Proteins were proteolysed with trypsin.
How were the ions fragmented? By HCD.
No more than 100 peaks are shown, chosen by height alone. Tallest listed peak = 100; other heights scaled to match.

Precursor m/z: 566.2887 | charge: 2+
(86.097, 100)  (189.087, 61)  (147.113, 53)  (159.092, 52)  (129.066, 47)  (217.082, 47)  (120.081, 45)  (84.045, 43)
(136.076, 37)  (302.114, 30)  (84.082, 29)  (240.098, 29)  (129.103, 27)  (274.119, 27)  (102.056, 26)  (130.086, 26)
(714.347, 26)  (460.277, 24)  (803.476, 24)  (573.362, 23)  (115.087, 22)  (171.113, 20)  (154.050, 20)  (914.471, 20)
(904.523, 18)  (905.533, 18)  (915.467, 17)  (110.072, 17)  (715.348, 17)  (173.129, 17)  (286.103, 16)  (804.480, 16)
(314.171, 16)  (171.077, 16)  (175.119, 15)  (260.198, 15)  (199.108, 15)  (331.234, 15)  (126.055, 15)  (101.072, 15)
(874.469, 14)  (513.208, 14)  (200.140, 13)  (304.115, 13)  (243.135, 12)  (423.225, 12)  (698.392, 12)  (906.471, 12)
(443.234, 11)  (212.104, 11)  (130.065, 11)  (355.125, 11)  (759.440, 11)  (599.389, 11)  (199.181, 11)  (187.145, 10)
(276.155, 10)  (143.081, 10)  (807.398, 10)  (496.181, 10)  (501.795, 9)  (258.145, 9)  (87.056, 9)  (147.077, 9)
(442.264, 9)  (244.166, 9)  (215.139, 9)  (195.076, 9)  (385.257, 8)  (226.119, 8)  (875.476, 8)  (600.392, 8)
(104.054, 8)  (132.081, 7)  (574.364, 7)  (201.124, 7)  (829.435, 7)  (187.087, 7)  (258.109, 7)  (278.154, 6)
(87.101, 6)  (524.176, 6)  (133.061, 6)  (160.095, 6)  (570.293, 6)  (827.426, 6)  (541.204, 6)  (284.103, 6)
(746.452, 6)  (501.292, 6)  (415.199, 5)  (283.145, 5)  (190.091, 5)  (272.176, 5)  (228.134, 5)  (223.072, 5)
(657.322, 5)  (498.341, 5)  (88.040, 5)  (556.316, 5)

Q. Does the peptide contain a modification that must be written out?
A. No modification to report.

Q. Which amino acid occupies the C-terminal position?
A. Residue: lysine (K).

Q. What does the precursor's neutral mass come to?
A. 1130.563 Da, i.e. (m/z − 1.00728) × 2.

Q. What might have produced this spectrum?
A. EQDWIEAIK, probability 0.99

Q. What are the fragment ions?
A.
147.113 y1
260.198 y2
331.234 y3
460.277 y4
573.362 y5
759.440 y6
874.469 y7
258.109 b2
129.103 y1-18
130.086 y1-17
442.264 y4-18
240.098 b2-18
355.125 b3-18
541.204 b4-18
102.056 a1
314.171 IEA internal
415.199 DWI internal
84.045 imm. E-18
84.082 imm. K-17
86.097 imm. L/I
88.040 imm. D
101.072 imm. Q
159.092 imm. W
87.101 imm. L/I iso1
160.095 imm. W iso1
574.364 y5 iso1
875.476 y7 iso1

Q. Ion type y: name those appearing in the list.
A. y1, y2, y3, y4, y5, y6 and y7.

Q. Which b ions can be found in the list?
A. b2.

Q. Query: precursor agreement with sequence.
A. +1.8 ppm, based on a calculated m/z of 566.2877.

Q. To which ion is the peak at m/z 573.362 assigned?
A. That peak, m/z 573.362, is y5: the last 5 residues (IEAIK), charge 1+.